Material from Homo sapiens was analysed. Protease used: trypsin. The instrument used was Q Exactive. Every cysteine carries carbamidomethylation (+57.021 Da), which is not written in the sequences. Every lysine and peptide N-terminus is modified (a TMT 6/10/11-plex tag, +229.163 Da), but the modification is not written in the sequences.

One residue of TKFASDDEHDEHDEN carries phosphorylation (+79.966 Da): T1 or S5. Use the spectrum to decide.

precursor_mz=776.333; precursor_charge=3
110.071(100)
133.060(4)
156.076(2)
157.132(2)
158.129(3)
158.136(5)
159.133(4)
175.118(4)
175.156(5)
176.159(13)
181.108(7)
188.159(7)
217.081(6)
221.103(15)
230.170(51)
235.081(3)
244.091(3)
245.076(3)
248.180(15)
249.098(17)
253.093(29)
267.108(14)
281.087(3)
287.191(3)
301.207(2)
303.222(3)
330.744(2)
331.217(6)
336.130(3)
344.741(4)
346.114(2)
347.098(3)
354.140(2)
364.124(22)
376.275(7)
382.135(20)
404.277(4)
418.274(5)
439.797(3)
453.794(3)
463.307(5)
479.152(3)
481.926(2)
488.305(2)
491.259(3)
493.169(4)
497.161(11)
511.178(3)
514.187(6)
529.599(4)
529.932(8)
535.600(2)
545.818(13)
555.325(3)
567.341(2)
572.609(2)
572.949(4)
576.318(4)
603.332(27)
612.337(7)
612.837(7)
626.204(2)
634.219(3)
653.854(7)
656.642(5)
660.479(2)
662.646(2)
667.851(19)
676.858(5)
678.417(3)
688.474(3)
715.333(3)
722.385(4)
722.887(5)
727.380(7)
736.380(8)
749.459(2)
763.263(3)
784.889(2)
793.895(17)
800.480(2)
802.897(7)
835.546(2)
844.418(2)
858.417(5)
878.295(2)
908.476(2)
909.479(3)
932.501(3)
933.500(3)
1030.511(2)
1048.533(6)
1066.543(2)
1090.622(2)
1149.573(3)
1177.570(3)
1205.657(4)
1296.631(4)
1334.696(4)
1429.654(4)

Ion(s) b1 at 331.217, b2++ at 344.741 and b3++ at 418.274: match for S5, no match for T1. Position of the modification: S5. Written out: TKFAS(ph)DDEHDEHDEN.

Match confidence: 99%
Fragment assignments: immonium H at 110.071, y1 at 133.060, intact tag at 230.170, y2-H2O at 244.091, y2-NH3 at 245.076, a1 at 303.222, b1 at 331.217, b2++ at 344.741, internal DEH-H2O at 364.124, internal DEH at 382.135, b3++ at 418.274, b4++ at 453.794, b5-H3PO4++ at 488.305, y4-NH3 at 497.161, internal EHDE at 511.178, y4 at 514.187, b6-H3PO4++ at 545.818, b7-H3PO4++ at 603.332, y5-NH3 at 626.204, a2 at 660.479, b8-H3PO4++ at 667.851, b2 at 688.474, b9-H3PO4++ at 736.380, b10-H3PO4++ at 793.895, b3 at 835.546, b11-H3PO4++ at 858.417, y7-NH3 at 878.295, b6-H3PO4 at 1090.622, b7-H3PO4 at 1205.657, b8-H3PO4 at 1334.696